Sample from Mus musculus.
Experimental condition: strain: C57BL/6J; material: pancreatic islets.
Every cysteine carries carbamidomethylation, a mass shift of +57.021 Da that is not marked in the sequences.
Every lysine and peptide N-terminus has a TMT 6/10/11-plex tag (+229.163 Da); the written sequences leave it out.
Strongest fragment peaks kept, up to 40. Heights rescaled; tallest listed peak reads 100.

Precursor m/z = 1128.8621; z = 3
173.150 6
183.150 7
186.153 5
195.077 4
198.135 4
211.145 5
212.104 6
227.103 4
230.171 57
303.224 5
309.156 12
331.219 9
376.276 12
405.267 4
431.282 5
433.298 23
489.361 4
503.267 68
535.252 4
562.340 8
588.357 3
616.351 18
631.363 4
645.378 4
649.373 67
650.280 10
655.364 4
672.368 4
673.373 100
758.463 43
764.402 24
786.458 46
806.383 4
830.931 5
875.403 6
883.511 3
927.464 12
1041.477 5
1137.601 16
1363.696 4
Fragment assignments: no ion series assigned
Top candidate: no confident match
Measured neutral mass: 3383.564 Da